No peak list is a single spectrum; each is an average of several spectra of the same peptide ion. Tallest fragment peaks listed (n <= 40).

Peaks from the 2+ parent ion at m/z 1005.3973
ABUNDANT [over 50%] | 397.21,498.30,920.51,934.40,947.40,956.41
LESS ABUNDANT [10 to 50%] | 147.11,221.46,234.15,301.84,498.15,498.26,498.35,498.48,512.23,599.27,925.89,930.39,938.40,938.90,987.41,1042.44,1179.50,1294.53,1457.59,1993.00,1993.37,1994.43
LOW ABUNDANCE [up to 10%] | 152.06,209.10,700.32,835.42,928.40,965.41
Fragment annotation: y1 +K at 147.11, y2 +S at 234.15, y3 +Y at 397.21, y4 +D at 512.23, y5 +S at 599.27, y6 +T at 700.32, y8 +NN at 928.40, y9 +N at 1042.44, y10 +H at 1179.50, y11 +D at 1294.53, y12 +Y at 1457.59, precursor-H3PO4++ at 956.41
Candidate: GNTS(+79.97)LYDHNNNTSDYSK 60% / GNT(+79.97)SLYDHNNNTSDYSK 35%
Protein match: Protease 7 (ompT, P09169)
Protein's organism: Escherichia coli

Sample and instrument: The sample was taken from Escherichia coli. For these spectra the fragmentation method was HCD.